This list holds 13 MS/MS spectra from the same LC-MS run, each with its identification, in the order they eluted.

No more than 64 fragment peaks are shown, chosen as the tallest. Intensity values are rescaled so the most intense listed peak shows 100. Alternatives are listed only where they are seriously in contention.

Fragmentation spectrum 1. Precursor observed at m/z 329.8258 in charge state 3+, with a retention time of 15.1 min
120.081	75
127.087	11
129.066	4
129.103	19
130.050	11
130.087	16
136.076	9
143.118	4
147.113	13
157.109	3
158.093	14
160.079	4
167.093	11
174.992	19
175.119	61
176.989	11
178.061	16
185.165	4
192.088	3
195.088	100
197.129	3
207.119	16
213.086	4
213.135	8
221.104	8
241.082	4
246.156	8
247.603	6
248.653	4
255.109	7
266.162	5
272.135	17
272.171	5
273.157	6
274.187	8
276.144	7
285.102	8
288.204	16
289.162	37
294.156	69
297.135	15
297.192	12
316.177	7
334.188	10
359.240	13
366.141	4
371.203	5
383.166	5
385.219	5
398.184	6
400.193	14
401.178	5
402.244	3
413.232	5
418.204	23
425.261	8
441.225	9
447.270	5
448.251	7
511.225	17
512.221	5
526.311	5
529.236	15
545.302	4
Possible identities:
1) GHVFEENR (confidence 99%)
Mods: none | Precursor mass error: -1.4 ppm | Intensity explained: 54%
Fragment matches:
175.119 y1
289.162 y2
418.204 y3
195.088 b2
294.156 b3
441.225 b4
157.109 y1-H2O
158.093 y1-NH3
272.135 y2-NH3
400.193 y3-H2O
401.178 y3-NH3
529.236 y4-H2O
276.144 b3-H2O
167.093 a2
266.162 a3
413.232 a4
120.081 Imm-F

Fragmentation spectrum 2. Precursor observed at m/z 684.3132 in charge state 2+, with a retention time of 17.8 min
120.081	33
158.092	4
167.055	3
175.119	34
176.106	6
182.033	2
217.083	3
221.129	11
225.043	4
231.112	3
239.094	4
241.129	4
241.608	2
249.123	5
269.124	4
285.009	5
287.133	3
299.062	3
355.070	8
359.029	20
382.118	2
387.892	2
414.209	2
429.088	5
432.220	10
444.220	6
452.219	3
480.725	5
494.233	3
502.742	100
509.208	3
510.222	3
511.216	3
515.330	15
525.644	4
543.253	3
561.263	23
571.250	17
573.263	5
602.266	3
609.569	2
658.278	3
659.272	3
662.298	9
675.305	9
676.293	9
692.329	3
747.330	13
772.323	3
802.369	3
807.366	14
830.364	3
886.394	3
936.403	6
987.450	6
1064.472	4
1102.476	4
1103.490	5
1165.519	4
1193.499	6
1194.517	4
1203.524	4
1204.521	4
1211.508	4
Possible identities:
1) FTDTRADEQER (confidence 99%)
Mods: none | Precursor mass error: +0.4 ppm | Intensity explained: 68% | Protein match: Elongation factor 2 (PTSG_10759, F2UQA6) | Protein's organism: Salpingoeca rosetta
Fragment matches:
175.119 y1
432.220 y3
561.263 y4
676.293 y5
747.330 y6
452.219 y7^2+
502.742 y8^2+
249.123 b2
692.329 b6
807.366 b7
936.403 b8
1064.472 b9
1193.499 b10
158.092 y1-NH3
287.133 y2-NH3
414.209 y3-H2O
543.253 y4-H2O
658.278 y5-H2O
659.272 y5-NH3
886.394 y7-NH3
987.450 y8-NH3
494.233 y8-NH3^2+
1102.476 y9-NH3
1203.524 y10-NH3
602.266 y10-NH3^2+
231.112 b2-H2O
221.129 a2
1165.519 a10
675.305 prec-H2O^2+
217.083 int. TD
444.220 int. DTRA
120.081 Imm-F
1204.521 y10-NH3 M+1

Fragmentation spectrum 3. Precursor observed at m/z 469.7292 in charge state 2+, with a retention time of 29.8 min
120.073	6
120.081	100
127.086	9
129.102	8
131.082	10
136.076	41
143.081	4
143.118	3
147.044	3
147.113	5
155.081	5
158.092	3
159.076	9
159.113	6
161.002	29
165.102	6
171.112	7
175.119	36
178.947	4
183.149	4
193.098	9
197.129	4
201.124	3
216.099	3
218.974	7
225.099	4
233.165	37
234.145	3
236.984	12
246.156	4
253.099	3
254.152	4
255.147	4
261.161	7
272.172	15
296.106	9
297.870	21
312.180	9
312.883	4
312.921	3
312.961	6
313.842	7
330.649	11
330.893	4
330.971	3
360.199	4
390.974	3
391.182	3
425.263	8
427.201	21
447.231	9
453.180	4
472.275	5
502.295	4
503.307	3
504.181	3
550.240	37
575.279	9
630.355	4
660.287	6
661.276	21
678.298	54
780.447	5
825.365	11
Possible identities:
1) LFQCSNAR (confidence 90%)
Fragment matches:
175.119 y1
246.156 y2
360.199 y3
447.231 y4
550.240 y5
678.298 y6
825.365 y7
261.161 b2
158.092 y1-NH3
660.287 y6-H2O
661.276 y6-NH3
330.649 y6-H2O^2+
233.165 a2
120.081 Imm-F

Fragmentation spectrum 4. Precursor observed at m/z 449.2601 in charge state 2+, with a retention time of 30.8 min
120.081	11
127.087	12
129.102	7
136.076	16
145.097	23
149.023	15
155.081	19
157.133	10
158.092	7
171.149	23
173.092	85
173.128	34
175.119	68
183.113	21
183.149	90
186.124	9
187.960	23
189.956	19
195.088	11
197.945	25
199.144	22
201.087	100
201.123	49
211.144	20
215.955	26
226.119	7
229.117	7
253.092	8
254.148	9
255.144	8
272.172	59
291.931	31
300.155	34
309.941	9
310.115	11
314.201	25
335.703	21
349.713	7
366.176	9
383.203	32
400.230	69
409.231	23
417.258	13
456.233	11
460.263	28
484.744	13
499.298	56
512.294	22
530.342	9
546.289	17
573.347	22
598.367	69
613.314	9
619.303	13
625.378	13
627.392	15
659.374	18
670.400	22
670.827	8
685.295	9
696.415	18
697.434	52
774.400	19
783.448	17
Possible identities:
1) AEVVVPQR (confidence 98%)
Mods: none | Precursor mass error: -2.6 ppm | Intensity explained: 36% | Protein match: Diphosphomevalonate decarboxylase (PTSG_09366, F2UMF1) | Protein's organism: Salpingoeca rosetta
Fragment matches:
175.119 y1
400.230 y3
499.298 y4
598.367 y5
697.434 y6
201.087 b2
300.155 b3
158.092 y1-NH3
383.203 y3-NH3
173.092 a2

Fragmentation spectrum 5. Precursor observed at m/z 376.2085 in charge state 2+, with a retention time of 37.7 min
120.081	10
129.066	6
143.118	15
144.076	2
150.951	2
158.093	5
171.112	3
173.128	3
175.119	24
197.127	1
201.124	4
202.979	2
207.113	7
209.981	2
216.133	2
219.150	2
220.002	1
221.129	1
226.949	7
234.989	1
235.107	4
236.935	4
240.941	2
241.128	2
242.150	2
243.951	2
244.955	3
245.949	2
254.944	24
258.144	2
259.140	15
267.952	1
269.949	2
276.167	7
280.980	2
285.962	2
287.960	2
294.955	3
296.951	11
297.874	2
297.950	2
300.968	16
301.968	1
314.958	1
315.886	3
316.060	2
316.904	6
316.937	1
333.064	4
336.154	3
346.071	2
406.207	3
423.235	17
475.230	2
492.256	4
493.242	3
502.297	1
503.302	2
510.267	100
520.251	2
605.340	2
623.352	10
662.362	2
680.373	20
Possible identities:
1) AGISFTR (confidence 99%)
Mods: none | Precursor mass error: +0.0 ppm | Intensity explained: 67% | Protein match: RNA helicase (PTSG_07169, F2UE95) | Protein's organism: Salpingoeca rosetta
Fragment matches:
175.119 y1
276.167 y2
423.235 y3
510.267 y4
623.352 y5
680.373 y6
129.066 b2
242.150 b3
158.093 y1-NH3
259.140 y2-NH3
406.207 y3-NH3
492.256 y4-H2O
493.242 y4-NH3
605.340 y5-H2O
662.362 y6-H2O
143.118 int. GI-CO
171.112 int. GI
173.128 int. IS-CO
201.124 int. IS
207.113 int. SF-CO
235.107 int. SF
258.144 int. GIS
336.154 int. SFT
120.081 Imm-F

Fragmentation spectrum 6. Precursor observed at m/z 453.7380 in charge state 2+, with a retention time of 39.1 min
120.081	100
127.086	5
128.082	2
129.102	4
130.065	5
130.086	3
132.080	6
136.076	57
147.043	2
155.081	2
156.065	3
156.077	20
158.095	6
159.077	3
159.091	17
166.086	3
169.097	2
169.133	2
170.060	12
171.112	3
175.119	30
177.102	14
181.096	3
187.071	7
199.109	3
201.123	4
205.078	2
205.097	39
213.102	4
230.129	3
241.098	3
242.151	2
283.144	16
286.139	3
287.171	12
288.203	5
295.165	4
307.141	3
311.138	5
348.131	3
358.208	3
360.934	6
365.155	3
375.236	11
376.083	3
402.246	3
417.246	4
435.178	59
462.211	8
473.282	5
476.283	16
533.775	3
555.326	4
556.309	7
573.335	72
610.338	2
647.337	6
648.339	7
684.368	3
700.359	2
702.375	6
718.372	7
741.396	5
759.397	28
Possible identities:
1) FGEPTSLR (confidence 99%)
Mods: none | Precursor mass error: +0.8 ppm | Intensity explained: 56% | Protein match: Uncharacterized protein (PTSG_01670, F2TYL8) | Protein's organism: Salpingoeca rosetta
Fragment matches:
175.119 y1
288.203 y2
375.236 y3
476.283 y4
573.335 y5
287.171 y5^2+
702.375 y6
759.397 y7
205.097 b2
158.095 y1-NH3
358.208 y3-NH3
230.129 y4-NH3^2+
555.326 y5-H2O
556.309 y5-NH3
684.368 y6-H2O
741.396 y7-H2O
177.102 a2
159.077 int. GE-CO
171.112 int. PT-CO
181.096 int. PT-H2O
187.071 int. GE
199.109 int. PT
201.123 int. SL
286.139 int. PTS
120.081 Imm-F

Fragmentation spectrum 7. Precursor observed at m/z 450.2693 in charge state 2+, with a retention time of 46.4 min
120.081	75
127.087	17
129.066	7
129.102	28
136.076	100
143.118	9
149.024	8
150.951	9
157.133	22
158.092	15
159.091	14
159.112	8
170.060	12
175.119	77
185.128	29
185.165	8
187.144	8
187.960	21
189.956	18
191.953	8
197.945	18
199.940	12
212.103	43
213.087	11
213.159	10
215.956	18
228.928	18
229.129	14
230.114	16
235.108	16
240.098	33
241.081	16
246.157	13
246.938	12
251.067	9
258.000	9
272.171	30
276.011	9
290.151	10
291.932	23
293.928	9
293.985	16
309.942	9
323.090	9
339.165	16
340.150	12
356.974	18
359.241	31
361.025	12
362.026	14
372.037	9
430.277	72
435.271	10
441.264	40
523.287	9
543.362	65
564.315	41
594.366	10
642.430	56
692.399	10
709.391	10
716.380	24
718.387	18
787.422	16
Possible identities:
1) QEVLALAR (confidence 99%)
Mods: none | Precursor mass error: +0.5 ppm | Intensity explained: 35% | Protein match: Uncharacterized protein (PTSG_09967, F2UNP0) | Protein's organism: Salpingoeca rosetta
Fragment matches:
175.119 y1
246.157 y2
359.241 y3
430.277 y4
543.362 y5
642.430 y6
158.092 y1-NH3
229.129 y2-NH3
240.098 b2-H2O
241.081 b2-NH3
339.165 b3-H2O
340.150 b3-NH3
523.287 b5-H2O
230.114 a2
441.264 prec-H2O^2+

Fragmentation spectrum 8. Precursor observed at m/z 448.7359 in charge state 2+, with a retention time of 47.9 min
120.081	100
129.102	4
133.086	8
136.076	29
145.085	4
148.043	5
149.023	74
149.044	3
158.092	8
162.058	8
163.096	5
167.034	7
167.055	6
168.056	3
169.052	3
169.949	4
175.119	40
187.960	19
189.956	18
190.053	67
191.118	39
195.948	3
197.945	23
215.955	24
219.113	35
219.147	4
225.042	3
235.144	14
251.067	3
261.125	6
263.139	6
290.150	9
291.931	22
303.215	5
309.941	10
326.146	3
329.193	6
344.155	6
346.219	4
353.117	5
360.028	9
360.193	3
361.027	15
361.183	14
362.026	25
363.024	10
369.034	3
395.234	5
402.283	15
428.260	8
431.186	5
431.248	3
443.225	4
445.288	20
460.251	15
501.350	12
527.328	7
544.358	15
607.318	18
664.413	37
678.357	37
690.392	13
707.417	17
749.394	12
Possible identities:
1) FAAFVGER (confidence 99%)
Mods: none | Precursor mass error: +2.3 ppm | Intensity explained: 35% | Protein match: DNA ligase (PTSG_05144, F2UAM4) | Protein's organism: Salpingoeca rosetta
Fragment matches:
175.119 y1
361.183 y3
460.251 y4
607.318 y5
678.357 y6
749.394 y7
219.113 b2
290.150 b3
158.092 y1-NH3
344.155 y3-NH3
443.225 y4-NH3
191.118 a2
120.081 Imm-F

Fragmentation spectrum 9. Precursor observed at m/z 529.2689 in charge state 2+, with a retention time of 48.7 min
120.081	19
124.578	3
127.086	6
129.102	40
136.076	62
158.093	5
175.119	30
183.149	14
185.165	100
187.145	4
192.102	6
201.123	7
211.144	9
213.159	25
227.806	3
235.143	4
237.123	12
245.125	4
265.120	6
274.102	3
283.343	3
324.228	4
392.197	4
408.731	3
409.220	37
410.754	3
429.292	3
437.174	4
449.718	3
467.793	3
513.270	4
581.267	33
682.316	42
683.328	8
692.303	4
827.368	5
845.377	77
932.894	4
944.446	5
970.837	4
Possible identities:
1) LVYTGDFSR (confidence 99%)
Mods: none | Precursor mass error: -0.7 ppm | Intensity explained: 76% | Protein match: Cleavage and polyadenylation specificity factor subunit 3 (PTSG_00171, F2TVQ4) | Protein's organism: Salpingoeca rosetta
Fragment matches:
175.119 y1
409.220 y3
581.267 y5
682.316 y6
845.377 y7
944.446 y8
213.159 b2
158.093 y1-NH3
245.125 y2-NH3
827.368 y7-H2O
185.165 a2
237.123 int. YT-CO
265.120 int. YT
274.102 int. TGD
120.081 Imm-F
136.076 Imm-Y

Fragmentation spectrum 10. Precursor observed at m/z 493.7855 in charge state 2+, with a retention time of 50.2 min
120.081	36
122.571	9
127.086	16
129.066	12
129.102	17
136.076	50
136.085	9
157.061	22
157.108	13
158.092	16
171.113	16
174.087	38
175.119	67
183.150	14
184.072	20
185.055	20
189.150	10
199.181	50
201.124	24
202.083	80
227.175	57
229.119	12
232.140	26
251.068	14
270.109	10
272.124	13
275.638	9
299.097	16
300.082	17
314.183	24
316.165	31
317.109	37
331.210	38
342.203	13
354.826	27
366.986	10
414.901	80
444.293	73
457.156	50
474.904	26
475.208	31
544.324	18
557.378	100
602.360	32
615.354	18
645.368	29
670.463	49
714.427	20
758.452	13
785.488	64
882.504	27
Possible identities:
1) NSDIIIVGR (confidence 99%)
Mods: none | Precursor mass error: +0.8 ppm | Intensity explained: 56% | Protein match: Uridine 5'-monophosphate synthase (PTSG_03344, F2U4W7) | Protein's organism: Salpingoeca rosetta
Fragment matches:
175.119 y1
232.140 y2
331.210 y3
444.293 y4
557.378 y5
670.463 y6
785.488 y7
202.083 b2
317.109 b3
157.108 y1-H2O
158.092 y1-NH3
314.183 y3-NH3
184.072 b2-H2O
185.055 b2-NH3
299.097 b3-H2O
300.082 b3-NH3
174.087 a2
199.181 int. II-CO
201.124 int. DI-CO
227.175 int. II
229.119 int. DI
342.203 int. DII

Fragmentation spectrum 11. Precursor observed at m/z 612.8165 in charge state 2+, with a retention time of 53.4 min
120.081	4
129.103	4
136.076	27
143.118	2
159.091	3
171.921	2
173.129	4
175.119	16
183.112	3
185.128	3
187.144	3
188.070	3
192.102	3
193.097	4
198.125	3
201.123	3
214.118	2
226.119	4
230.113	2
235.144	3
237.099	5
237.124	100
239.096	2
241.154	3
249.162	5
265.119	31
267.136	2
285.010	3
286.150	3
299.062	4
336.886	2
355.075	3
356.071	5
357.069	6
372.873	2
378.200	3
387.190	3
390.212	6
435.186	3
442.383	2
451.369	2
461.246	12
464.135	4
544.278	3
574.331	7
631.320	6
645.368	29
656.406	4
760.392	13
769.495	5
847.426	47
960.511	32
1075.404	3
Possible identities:
1) TYLSDALASQR (confidence 99%)
Mods: none | Precursor mass error: +3.1 ppm | Intensity explained: 74% | Protein match: ubiquitinyl hydrolase 1 (PTSG_07883, F2UGL5) | Protein's organism: Salpingoeca rosetta
Fragment matches:
175.119 y1
390.212 y3
461.246 y4
574.331 y5
645.368 y6
760.392 y7
847.426 y8
960.511 y9
265.119 b2
378.200 b3
286.150 y2-NH3
237.124 a2
173.129 int. LS-CO
183.112 int. LS-H2O
185.128 int. AL
201.123 int. LS
387.190 int. LSDA
136.076 Imm-Y

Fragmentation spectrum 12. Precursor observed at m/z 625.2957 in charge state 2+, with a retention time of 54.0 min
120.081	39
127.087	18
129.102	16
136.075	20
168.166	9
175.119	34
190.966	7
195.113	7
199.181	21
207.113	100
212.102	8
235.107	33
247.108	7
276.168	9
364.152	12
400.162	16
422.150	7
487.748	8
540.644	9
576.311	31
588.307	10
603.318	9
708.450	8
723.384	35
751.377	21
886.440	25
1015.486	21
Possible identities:
1) SFEYFATQTR (confidence 99%)
Mods: none | Precursor mass error: -0.5 ppm | Intensity explained: 66% | Protein match: ubiquitinyl hydrolase 1 (PTSG_12872, F2UMB7) | Protein's organism: Salpingoeca rosetta
Fragment matches:
175.119 y1
276.168 y2
576.311 y5
723.384 y6
886.440 y7
1015.486 y8
235.107 b2
364.152 b3
207.113 a2
120.081 Imm-F
136.075 Imm-Y

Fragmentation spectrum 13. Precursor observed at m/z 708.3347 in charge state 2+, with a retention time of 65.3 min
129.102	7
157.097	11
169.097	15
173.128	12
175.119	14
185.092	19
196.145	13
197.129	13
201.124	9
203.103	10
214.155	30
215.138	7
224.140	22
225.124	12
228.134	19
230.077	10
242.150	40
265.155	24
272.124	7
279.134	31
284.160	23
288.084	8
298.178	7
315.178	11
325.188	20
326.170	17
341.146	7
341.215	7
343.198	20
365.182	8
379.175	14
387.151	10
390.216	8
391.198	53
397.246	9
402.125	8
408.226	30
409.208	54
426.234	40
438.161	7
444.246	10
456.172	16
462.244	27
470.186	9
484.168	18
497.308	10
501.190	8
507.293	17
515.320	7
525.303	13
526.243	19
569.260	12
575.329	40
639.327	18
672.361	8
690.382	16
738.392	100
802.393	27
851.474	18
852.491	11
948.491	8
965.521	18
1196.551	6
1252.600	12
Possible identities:
1) VGDDNIYIFGM(+15.99)R (confidence 90%)
Mods: oxidation on M11 | Precursor mass error: -0.2 ppm | Intensity explained: 33% | Protein match: Alpha-1,4 glucan phosphorylase (PTSG_08531, F2UJY5) | Protein's organism: Salpingoeca rosetta
Fragment matches:
175.119 y1
379.175 y3
526.243 y4
639.327 y5
802.393 y6
157.097 b2
272.124 b3
387.151 b4
501.190 b5
315.178 y3-CH4SO
462.244 y4-CH4SO
575.329 y5-CH4SO
738.392 y6-CH4SO
851.474 y7-CH4SO
965.521 y8-CH4SO
1252.600 y11-CH4SO
484.168 b5-NH3
129.102 a2

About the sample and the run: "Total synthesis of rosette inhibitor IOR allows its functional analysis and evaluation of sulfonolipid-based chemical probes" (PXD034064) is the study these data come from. The peptides come from proteins digested with trypsin.